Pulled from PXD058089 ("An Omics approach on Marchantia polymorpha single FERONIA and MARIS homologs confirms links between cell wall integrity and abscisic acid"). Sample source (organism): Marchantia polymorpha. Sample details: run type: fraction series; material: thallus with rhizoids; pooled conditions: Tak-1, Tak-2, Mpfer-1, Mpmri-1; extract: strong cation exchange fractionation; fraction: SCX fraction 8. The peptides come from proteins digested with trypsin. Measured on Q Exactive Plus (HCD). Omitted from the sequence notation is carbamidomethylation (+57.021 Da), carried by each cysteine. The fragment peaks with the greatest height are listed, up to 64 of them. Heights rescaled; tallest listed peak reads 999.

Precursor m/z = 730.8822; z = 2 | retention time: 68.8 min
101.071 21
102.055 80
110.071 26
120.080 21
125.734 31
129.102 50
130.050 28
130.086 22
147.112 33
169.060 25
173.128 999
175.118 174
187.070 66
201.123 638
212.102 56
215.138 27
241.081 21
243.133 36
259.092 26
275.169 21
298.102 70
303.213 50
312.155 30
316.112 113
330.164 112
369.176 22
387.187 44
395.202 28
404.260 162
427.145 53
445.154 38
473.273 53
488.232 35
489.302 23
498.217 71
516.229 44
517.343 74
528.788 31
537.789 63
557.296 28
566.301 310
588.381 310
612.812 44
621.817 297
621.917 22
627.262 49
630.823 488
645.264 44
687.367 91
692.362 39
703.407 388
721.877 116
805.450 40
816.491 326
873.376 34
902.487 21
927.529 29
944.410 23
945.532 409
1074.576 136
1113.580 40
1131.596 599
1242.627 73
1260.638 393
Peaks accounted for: y1 +R = 175.118, y2 +K = 303.213, y3 +T = 404.260, y4 +L = 517.343, y5 +A = 588.381, y6 +D = 703.407, y7 +L = 816.491, y8 +E = 945.532, y8^2 = 473.273, y9 +E = 1074.576, y9^2 = 537.789, y10 +G = 1131.596, y10^2 = 566.301, y11 +E = 1260.638, y11^2 = 630.823, y12^2 +L = 687.367, b2 +SL = 201.123, b3 +E = 330.164, b4 +G = 387.187, b5 +E = 516.229, b6 +E = 645.264, b8 +LD = 873.376, b9 +A = 944.410, y8-H2O = 927.529, y9-H2O^2 = 528.788, y10-H2O = 1113.580, y10-H2O^2 = 557.296, y11-H2O = 1242.627, y11-H2O^2 = 621.817, b3-H2O = 312.155, b4-H2O = 369.176, b5-H2O = 498.217, b6-H2O = 627.262, a2 = 173.128, a5 = 488.232, p-H2O^2 = 721.877, int. EG-H2O = 169.060, int. EG = 187.070, int. LT = 215.138, int. EE-H2O = 241.081, int. LE = 243.133, int. EE = 259.092, int. EGE-H2O = 298.102, int. EGE = 316.112, int. EGEE = 445.154, imm E = 102.055
Best candidate: SLEGEELDALTKR (prob. 0.99)
Molecular formula: C61H105N17O24; Theoretical neutral mass: 1459.7518 Da; Matched intensity: 93%; Observed mass: 1459.750 Da; Residues the ladder does not order: none